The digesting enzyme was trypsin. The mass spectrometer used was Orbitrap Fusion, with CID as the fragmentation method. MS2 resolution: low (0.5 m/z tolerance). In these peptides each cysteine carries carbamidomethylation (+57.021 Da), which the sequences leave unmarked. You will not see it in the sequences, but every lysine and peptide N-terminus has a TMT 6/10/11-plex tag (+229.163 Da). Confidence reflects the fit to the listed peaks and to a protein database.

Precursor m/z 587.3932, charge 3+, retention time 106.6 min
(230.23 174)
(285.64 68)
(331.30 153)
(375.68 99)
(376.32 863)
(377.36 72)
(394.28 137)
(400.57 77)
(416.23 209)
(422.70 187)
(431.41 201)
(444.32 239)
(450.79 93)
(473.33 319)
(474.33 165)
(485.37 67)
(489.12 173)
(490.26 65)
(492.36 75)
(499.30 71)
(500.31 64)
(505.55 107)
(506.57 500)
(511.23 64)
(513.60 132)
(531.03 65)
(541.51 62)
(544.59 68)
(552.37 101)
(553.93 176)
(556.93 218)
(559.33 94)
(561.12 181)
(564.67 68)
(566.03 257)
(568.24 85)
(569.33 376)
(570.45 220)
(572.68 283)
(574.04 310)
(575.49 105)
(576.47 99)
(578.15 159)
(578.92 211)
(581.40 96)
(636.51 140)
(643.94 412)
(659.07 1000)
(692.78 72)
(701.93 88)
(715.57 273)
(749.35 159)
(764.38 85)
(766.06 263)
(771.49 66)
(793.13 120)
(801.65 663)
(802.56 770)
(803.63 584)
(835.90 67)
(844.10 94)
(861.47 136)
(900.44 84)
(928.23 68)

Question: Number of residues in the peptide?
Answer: Its length is 9 residues.

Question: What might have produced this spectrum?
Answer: TIPIKYPLK (almost certain, 99%)

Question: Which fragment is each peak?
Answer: {"y7++": 659.07, "y1": 376.32, "b5++": 506.57, "y8++": 715.57, "b2": 444.32, "b6-H2O++": 578.92, "a2": 416.23, "y5++": 553.93, "y4": 749.35, "b1": 331.30, "b7++ or b4-H2O": 636.51, "y4++": 375.68, "y1 13C": 377.36, "b3": 541.51}

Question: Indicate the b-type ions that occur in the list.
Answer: b1, b2, b3 and b5.